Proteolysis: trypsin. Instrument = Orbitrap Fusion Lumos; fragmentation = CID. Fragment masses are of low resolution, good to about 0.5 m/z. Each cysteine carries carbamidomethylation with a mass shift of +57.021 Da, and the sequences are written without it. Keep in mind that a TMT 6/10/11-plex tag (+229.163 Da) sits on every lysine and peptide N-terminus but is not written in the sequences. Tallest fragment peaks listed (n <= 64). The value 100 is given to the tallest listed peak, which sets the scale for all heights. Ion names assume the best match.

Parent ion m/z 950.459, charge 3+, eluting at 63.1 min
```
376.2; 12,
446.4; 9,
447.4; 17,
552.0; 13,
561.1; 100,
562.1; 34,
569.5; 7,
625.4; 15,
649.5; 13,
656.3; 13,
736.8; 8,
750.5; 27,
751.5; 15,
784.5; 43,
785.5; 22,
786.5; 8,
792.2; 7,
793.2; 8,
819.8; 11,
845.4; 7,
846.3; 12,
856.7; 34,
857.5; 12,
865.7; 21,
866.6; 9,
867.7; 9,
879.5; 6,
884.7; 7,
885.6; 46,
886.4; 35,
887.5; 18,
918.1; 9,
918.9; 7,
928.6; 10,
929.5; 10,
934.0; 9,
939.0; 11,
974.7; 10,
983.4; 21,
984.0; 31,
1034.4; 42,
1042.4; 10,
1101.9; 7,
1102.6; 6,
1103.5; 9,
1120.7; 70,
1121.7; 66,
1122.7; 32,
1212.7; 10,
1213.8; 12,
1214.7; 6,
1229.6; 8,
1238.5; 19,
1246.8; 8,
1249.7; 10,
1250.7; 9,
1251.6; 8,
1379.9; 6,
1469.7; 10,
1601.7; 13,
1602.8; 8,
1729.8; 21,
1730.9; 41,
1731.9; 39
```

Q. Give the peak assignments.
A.
* 447.4 = y2
* 649.5 = y4
* 750.5 = y5
* 879.5 = y6
* 1120.7 = y9
* 561.1 = y9 2+
* 1249.7 = y10
* 625.4 = y10 2+
* 819.8 = y14 2+
* 983.4 = y17 2+
* 446.4 = b2
* 656.3 = b4
* 784.5 = b5
* 885.6 = b6
* 1212.7 = b9
* 736.8 = b12 2+
* 1729.8 = b14
* 865.7 = b14 2+
* 1102.6 = y9-H2O
* 1103.5 = y9-NH3
* 792.2 = b13-H2O 2+
* 856.7 = b14-H2O 2+
* 751.5 = y5 iso1
* 785.5 = b5 iso1
* 1250.7 = y10 iso1

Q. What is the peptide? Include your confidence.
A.
1. ESPLQTPTEDGSEEPGSETSDAK (0.99)

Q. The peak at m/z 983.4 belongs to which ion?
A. The ion y17 2+ gives the peak at m/z 983.4; it corresponds to the last 17 residues (PTEDGSEEPGSETSDAK), charge 2+.

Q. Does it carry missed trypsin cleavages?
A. Count: 0.

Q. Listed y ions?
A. y2, y4, y5, y6, y9, y10, y14 and y17.